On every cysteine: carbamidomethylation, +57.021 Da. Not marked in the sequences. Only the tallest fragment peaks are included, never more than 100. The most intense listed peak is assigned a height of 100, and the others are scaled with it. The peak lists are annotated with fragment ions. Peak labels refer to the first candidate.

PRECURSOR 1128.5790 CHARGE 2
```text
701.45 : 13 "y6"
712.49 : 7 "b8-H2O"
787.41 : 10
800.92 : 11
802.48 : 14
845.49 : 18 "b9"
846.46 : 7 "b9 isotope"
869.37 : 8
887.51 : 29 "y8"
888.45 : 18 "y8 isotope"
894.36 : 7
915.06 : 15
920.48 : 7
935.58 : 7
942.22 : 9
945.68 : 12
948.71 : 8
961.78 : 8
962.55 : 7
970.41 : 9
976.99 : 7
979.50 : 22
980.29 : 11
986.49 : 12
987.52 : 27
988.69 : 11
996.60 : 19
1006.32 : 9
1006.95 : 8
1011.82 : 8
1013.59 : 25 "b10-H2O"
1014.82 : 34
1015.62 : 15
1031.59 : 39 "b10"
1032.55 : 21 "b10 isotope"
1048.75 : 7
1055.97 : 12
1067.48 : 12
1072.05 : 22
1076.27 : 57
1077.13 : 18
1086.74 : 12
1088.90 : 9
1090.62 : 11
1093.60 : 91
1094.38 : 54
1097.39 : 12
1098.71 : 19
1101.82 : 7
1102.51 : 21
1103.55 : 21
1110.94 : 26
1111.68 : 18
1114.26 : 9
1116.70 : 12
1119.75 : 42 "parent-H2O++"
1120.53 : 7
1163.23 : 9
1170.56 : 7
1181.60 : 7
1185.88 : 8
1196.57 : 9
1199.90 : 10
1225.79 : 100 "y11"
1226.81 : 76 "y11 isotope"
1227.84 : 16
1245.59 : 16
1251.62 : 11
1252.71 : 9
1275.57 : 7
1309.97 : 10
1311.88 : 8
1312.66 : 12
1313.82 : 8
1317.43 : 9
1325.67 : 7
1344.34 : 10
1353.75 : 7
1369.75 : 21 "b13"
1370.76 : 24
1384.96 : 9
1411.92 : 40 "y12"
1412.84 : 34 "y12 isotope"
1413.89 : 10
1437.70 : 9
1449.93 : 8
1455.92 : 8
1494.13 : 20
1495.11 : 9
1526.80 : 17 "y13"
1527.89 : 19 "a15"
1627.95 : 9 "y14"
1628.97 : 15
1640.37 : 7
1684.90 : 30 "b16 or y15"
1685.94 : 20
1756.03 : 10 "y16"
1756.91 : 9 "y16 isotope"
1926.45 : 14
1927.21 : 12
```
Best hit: NIASDAGTDWPQLSVEQIIAK, 0.99
Modifications: none | Chemical formula: C99H158N26O34 | Calculated mass: 2255.1434 Da | Error: +0.0 ppm | Matched intensity: 34% | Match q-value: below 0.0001 | Observed mass: 2255.143 Da | Residues whose order the peaks leave open: N1-D5, A6-G7, P11-L13, S14-V15, E16-K21

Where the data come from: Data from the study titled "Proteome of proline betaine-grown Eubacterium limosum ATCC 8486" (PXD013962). The sample material stems from Eubacterium limosum. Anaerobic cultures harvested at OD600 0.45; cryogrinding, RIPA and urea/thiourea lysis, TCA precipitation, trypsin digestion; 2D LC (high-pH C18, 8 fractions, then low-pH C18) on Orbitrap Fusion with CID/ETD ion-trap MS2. The sample: strain: ATCC 8486; material: cells; medium: defined medium with 50 mM proline betaine; treatment: growth substrate proline betaine. Enzyme used for proteolysis: trypsin. The peptides were measured on Orbitrap Fusion. Expect fragment mass errors of up to 0.5 m/z.